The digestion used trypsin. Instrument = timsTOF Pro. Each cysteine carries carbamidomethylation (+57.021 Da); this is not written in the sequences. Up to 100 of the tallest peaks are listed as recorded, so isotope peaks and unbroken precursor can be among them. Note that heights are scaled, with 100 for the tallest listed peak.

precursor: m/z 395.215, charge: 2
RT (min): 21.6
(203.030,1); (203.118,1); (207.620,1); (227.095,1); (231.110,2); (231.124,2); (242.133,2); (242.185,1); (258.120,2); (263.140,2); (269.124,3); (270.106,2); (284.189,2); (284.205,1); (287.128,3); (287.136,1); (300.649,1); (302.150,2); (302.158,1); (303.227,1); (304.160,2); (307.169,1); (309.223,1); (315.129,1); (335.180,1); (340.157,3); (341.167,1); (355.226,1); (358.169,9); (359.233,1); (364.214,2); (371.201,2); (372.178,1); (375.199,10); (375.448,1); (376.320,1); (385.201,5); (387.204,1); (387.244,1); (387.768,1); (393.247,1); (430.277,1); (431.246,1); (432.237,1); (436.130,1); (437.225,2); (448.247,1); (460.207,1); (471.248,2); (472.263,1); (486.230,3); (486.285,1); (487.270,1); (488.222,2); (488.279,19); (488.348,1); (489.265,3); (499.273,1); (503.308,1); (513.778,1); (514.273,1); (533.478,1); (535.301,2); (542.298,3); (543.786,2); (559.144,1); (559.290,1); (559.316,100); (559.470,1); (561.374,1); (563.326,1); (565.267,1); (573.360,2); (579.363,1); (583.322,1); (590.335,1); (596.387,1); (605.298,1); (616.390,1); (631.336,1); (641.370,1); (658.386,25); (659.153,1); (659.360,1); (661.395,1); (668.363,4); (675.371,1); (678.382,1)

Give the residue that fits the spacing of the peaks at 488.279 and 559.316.
The peaks are 71.037 apart, matching alanine (A) with residue mass 71.037.

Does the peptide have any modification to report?
None.

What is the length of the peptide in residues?
7 residues.

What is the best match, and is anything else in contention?
MVAIAER
Match confidence: secure

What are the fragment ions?
559.316	y5
658.386	y6
488.279	y4
375.199	y3
358.169	y3-NH3
304.160	y2
302.150	b3
471.248	y4-NH3
287.136	y2-NH3
203.118	a2

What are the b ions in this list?
b3.

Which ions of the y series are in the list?
y2, y3, y4, y5 and y6.